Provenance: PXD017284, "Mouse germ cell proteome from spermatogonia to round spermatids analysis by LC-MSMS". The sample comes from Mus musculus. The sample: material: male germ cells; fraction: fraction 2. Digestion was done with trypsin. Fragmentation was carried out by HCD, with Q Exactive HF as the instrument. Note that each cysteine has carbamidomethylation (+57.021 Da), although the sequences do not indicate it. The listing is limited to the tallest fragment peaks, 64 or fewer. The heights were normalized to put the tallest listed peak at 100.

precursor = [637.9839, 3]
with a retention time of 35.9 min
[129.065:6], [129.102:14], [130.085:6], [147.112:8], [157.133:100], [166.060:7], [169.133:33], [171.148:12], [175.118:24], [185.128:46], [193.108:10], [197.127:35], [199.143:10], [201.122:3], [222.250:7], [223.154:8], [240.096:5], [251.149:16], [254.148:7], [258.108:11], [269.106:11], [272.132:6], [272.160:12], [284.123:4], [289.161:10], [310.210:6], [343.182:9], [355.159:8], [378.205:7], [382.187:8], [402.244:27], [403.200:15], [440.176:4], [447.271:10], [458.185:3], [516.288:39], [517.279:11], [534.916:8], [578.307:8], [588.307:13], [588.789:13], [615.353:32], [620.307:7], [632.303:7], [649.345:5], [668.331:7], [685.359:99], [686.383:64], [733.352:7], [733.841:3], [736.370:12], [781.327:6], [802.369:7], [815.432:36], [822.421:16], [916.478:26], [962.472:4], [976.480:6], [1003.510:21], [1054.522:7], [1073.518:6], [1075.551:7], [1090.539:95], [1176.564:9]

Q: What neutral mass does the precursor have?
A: 1910.930 Da [(m/z − 1.00728) × 3].

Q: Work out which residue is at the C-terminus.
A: R, that is, arginine.

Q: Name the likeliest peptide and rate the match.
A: PVLHMASPEQHPADLNR [near certain, 99%]

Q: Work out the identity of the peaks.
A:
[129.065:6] n/a, [129.102:14] n/a, [130.085:6] n/a, [147.112:8] n/a, [157.133:100] n/a, [166.060:7] n/a, [169.133:33] a2, [171.148:12] n/a, [175.118:24] y1, [185.128:46] n/a, [193.108:10] n/a, [197.127:35] b2, [199.143:10] n/a, [201.122:3] n/a, [222.250:7] n/a, [223.154:8] int LH-CO, [240.096:5] int EQ-H2O, [251.149:16] int LH, [254.148:7] n/a, [258.108:11] int EQ, [269.106:11] int HM, [272.132:6] y2-NH3, [272.160:12] n/a, [284.123:4] int PAD, [289.161:10] y2, [310.210:6] b3, [343.182:9] y6++, [355.159:8] int PEQ, [378.205:7] n/a, [382.187:8] int LHM, [402.244:27] y3, [403.200:15] y7-NH3++, [440.176:4] n/a, [447.271:10] b4, [458.185:3] n/a, [516.288:39] n/a, [517.279:11] n/a, [534.916:8] y14+++, [578.307:8] b5, [588.307:13] y5, [588.789:13] y10++, [615.353:32] n/a, [620.307:7] n/a, [632.303:7] y11++, [649.345:5] b6, [668.331:7] y6-NH3, [685.359:99] y6, [686.383:64] n/a, [733.352:7] y13++, [733.841:3] n/a, [736.370:12] b7, [781.327:6] n/a, [802.369:7] n/a, [815.432:36] n/a, [822.421:16] y7, [916.478:26] n/a, [962.472:4] b9, [976.480:6] n/a, [1003.510:21] n/a, [1054.522:7] n/a, [1073.518:6] n/a, [1075.551:7] n/a, [1090.539:95] b10, [1176.564:9] y10